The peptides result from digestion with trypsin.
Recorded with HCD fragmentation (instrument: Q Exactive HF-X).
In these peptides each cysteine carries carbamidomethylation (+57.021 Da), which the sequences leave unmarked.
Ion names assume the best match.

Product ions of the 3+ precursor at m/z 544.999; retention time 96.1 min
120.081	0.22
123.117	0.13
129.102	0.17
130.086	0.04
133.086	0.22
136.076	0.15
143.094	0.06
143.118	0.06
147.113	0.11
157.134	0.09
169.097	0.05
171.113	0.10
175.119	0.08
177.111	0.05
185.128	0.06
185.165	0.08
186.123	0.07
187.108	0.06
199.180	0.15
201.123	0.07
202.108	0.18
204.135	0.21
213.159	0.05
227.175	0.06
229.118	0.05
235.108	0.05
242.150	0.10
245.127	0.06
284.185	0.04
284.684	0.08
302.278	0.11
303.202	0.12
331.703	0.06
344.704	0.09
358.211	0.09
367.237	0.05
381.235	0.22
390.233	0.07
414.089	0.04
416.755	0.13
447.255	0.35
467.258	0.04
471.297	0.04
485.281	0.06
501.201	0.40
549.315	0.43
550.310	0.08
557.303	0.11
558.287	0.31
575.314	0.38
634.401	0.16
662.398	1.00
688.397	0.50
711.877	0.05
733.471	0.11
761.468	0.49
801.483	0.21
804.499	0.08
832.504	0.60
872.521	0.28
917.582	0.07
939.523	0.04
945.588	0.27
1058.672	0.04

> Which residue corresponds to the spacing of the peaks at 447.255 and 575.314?
The difference is 128.059, which corresponds to glutamine (Q), residue mass 128.059.

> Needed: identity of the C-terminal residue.
K = lysine.

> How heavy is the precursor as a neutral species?
The expression (m/z − 1.00728) × 3 evaluates to 1631.975 Da.

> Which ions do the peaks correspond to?
147.113 → y1
204.135 → y2
303.202 → y3
390.233 → y4
447.255 → y5
575.314 → y6
688.397 → y7
344.704 → y7 2+
801.483 → y8
872.521 → y9
549.315 → b5
662.398 → b6
331.703 → b6 2+
761.468 → b7
381.235 → b7 2+
832.504 → b8
416.755 → b8 2+
945.588 → b9
1058.672 → b10
129.102 → y1-H2O
130.086 → y1-NH3
186.123 → y2-H2O
187.108 → y2-NH3
557.303 → y6-H2O
558.287 → y6-NH3
634.401 → a6
733.471 → a7
143.118 → internal VA-CO
157.134 → internal AL-CO
169.097 → internal PA
171.113 → internal VA
185.128 → internal AL
185.165 → internal LV-CO
199.180 → internal LI-CO
213.159 → internal LV
227.175 → internal LI
242.150 → internal IQ

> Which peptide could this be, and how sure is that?
[Gln->pyro-Glu]-QRLPALVALIQGSVGK
Estimated probability: 99%
Other possibilities: none in contention

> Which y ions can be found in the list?
y1, y2, y3, y4, y5, y6, y7, y8 and y9.